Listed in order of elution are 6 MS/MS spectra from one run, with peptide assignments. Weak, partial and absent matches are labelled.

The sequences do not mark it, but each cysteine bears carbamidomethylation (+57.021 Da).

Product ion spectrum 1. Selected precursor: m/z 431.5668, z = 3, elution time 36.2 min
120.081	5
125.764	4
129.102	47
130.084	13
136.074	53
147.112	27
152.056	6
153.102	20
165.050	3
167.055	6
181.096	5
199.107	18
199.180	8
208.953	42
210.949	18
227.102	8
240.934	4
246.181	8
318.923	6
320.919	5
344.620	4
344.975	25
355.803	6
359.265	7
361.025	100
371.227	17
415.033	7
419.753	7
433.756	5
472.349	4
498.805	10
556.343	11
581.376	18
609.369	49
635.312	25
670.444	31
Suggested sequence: TPES[Phospho]KPTILVK
Certainty: 0.70
Alternatives: T[Phospho]PESKPTILVK [0.25]
The site of the modification is ambiguous.
Source protein: RRP15-like protein (RRP15, Q9Y3B9)
Protein's organism: Homo sapiens
Marked peaks (top candidate): 129.102 = y1-H2O; 670.444 = y6; 147.112 = y1; 199.107 = b2; 130.084 = y1-NH3; 498.805 = y9-H3PO4 2+; 246.181 = y2; 359.265 = y3; 181.096 = b2-H2O; 472.349 = y4

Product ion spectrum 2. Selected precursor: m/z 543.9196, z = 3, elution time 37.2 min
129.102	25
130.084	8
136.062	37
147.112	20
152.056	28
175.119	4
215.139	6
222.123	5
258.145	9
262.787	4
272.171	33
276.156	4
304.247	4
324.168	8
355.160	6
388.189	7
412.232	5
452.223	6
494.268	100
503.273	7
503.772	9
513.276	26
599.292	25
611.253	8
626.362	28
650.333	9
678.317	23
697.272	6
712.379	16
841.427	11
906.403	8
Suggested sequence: VSHPQEPMLTAS[Phospho]PR
Certainty: 0.95
Calculated mass: 1628.7382 Da
Source protein: Carboxyl-terminal PDZ ligand of neuronal nitric oxide synthase protein (NOS1AP, O75052)
Protein's organism: Homo sapiens
Marked peaks: 272.171 = y2; 626.362 = y6-H3PO4; 513.276 = y5-H3PO4; 678.317 = b6; 906.403 = b8; 324.168 = b3; 611.253 = y5; 388.189 = b7 2+; 355.160 = PQE internal; 412.232 = y4-H3PO4; 175.119 = y1

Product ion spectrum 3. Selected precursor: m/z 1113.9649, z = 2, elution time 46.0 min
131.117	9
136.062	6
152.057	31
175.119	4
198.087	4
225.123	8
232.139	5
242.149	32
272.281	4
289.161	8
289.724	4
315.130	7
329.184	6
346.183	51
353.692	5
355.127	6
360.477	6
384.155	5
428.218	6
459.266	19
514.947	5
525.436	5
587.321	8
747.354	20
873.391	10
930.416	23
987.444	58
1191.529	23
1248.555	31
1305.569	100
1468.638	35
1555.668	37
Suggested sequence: LQSSSASYGGGFGGGS[Phospho]CQLGGGR
Certainty: 0.99
Calculated mass: 2225.9161 Da
Source protein: Keratin, type I cytoskeletal 13 (KRT13, P13646)
Protein's organism: Homo sapiens
Marked peaks: 1305.569 = y15-H3PO4; 987.444 = y11-H3PO4; 346.183 = y4; 1555.668 = y17-H3PO4; 1468.638 = y16-H3PO4; 242.149 = b2; 1248.555 = y14-H3PO4; 1191.529 = y13-H3PO4; 930.416 = y10-H3PO4; 747.354 = y7; 459.266 = y5; 873.391 = y9-H3PO4; 289.161 = y3; 225.123 = b2-NH3; 587.321 = y6; 329.184 = b3; 232.139 = y2; 175.119 = y1

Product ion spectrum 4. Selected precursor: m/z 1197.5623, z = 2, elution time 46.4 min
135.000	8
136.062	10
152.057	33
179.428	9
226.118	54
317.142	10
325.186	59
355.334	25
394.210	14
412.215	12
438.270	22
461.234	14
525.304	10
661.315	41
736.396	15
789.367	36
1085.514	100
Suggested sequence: LGSTAPQVLSTSS[Phospho]PAQQAENEAK
Certainty: 0.25
Alternatives: LGST[Phospho]APQVLSTSSPAQQAENEAK [0.10]; LGS[Phospho]TAPQVLSTSSPAQQAENEAK [0.10]; LGSTAPQVLS[Phospho]TSSPAQQAENEAK [0.05]; none of these [0.50]
The site of the modification is ambiguous.
Marked peaks (top candidate): 1085.514 = y10; 325.186 = PQV internal; 226.118 = PQ internal; 661.315 = y6; 789.367 = y7; 438.270 = PQVL internal; 736.396 = b8-H2O; 461.234 = y4; 412.215 = b5-H2O; 525.304 = PQVLS internal

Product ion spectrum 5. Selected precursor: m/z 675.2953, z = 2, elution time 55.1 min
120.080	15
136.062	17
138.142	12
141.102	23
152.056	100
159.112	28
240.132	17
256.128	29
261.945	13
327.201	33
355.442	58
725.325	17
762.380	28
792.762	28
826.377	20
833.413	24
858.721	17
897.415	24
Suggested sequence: S[Phospho]VSVATGLNM[Oxidation]M[Oxidation]K
Certainty: 0.55
Alternatives: SVS[Phospho]VATGLNM[Oxidation]M[Oxidation]K [0.35]
The site of the modification is ambiguous.
Source protein: BAR/IMD domain-containing adapter protein 2-like 1 (BAIAP2L1, Q9UHR4)
Protein's organism: Homo sapiens
Marked peaks (top candidate): 256.128 = b3-H3PO4; 762.380 = y7-CH4SO; 833.413 = y8-CH4SO; 897.415 = y8; 826.377 = y7; 725.325 = y6

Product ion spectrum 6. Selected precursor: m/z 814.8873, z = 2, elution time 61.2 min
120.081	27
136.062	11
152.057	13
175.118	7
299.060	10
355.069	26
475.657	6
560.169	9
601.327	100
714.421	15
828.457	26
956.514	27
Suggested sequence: SAFS[Phospho]SLQNIPESLR
Certainty: 0.40
Alternatives: SAFSS[Phospho]LQNIPESLR [0.25]; S[Phospho]AFSSLQNIPESLR [0.20]
The site of the modification is ambiguous.
Source protein: Protein Shroom3 (SHROOM3, Q8TF72)
Protein's organism: Homo sapiens
Marked peaks (top candidate): 601.327 = y5; 120.081 = Imm-F; 956.514 = y8; 828.457 = y7; 714.421 = y6; 560.169 = b5; 175.118 = y1

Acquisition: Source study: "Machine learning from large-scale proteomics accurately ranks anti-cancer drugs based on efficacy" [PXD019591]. Source species: Homo sapiens. Sample conditions: material: cancer cell line. enzyme=trypsin. Note that the instrument was Q Exactive Plus.